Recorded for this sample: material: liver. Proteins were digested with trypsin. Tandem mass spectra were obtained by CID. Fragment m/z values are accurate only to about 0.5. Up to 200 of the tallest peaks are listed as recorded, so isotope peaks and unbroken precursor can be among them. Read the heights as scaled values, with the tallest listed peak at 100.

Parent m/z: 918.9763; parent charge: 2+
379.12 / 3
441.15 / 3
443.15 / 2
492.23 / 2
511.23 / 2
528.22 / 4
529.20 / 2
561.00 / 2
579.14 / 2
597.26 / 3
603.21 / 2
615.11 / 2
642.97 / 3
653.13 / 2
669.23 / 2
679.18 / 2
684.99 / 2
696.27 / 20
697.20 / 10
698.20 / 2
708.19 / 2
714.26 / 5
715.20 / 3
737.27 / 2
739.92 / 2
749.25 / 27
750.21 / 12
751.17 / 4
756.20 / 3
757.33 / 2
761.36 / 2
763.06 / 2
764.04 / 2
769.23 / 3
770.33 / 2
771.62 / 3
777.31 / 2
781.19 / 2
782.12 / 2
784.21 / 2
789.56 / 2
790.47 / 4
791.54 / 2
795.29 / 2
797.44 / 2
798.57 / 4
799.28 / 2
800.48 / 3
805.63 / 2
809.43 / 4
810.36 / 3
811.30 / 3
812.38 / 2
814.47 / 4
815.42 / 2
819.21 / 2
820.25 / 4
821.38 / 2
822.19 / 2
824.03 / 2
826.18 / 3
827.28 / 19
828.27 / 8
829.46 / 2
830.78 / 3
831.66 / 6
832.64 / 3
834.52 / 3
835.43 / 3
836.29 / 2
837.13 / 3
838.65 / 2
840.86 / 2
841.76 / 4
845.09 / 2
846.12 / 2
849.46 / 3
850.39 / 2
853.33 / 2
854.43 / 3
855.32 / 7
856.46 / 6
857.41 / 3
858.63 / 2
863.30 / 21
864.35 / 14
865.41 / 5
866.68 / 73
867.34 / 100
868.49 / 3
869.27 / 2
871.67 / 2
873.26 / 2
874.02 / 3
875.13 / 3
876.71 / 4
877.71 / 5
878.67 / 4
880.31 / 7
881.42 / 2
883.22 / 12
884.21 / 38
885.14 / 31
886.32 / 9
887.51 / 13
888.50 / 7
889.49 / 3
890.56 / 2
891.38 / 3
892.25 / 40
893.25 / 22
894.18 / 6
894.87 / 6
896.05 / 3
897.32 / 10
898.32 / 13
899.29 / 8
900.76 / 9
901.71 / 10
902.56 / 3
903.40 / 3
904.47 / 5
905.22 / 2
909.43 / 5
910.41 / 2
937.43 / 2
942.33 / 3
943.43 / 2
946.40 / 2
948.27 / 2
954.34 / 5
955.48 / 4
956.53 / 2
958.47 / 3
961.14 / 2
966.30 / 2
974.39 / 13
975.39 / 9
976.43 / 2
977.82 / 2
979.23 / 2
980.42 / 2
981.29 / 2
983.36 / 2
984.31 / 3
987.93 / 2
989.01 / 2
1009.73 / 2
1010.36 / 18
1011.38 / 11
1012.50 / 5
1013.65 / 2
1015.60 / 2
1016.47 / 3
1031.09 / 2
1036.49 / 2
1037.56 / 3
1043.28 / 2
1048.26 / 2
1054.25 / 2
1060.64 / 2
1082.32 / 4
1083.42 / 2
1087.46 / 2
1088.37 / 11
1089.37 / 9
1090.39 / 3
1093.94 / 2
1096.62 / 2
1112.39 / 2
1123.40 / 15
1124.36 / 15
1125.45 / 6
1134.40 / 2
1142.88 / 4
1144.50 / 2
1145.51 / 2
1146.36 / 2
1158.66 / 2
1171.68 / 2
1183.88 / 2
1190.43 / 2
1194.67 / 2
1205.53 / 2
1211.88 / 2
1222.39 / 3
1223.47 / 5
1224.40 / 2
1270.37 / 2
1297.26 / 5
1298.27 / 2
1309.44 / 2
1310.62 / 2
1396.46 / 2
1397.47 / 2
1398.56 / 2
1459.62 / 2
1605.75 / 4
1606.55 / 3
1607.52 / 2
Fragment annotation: 379.12 y3, 492.23 y4, 749.25 y6, 863.30 y7, 1010.36 y8, 1123.40 y9, 441.15 b4, 528.22 b5, 714.26 b7, 827.28 b8, 974.39 b9, 1088.37 b10, 1605.75 b14, 597.26 b6-H2O, 696.27 b7-H2O, 809.43 b8-H2O, 529.20 b5 iso1, 715.20 b7 iso1, 750.21 y6 iso1, 828.27 b8 iso1, 864.35 y7 iso1, 975.39 b9 iso1, 1011.38 y8 iso1, 1089.37 b10 iso1
First choice: (+57.02)-AIAQSSVIFNPC(+57.02)LFGR
How sure: 75%
Precursor neutral mass: 1835.938 Da